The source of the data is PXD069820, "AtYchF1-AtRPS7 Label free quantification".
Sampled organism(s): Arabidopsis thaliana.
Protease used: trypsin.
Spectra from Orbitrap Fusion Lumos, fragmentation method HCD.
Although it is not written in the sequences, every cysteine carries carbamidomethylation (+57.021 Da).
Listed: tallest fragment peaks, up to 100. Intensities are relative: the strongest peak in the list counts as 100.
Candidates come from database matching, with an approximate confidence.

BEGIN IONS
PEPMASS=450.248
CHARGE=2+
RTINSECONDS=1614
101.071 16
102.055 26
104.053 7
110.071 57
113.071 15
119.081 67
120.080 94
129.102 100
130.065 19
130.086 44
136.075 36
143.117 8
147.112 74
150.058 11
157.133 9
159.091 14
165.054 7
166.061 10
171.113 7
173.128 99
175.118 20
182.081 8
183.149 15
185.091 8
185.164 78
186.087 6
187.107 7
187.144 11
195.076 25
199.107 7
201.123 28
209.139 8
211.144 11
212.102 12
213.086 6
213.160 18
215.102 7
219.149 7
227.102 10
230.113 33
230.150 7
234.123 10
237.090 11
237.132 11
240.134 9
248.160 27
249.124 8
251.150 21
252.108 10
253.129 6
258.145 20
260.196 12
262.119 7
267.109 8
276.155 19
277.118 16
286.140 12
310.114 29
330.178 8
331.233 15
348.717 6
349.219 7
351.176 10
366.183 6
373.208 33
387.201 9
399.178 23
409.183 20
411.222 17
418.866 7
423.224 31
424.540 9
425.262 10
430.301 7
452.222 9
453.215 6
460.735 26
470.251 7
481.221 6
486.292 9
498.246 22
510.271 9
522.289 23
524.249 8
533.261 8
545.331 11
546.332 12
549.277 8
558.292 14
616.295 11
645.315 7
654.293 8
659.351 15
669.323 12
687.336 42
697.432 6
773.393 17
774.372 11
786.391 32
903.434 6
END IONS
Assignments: 147.11 y1 +K; 248.16 y2 +T; 411.22 y3 +Y; 558.29 y4 +F; 687.34 y5 +E; 213.16 b2 +LV; 129.10 y1-H2O; 130.09 y1-NH3; 230.15 y2-H2O; 669.32 y5-H2O; 185.16 a2; 102.06 immonium E; 120.08 immonium F; 136.08 immonium Y
Match: LVEFYTK (confidence 99%)
Elemental formula: C44H66N8O12 | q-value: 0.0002 | Neutral mass: 898.481 Da | Residues whose order the peaks leave open: L1-V2
Probable co-eluting peptide: IHSGEEFDVALK (3+), giving 251.15 b2; 260.20 y2; 331.23 y3; 430.30 y4; 524.25 b5; 545.33 y5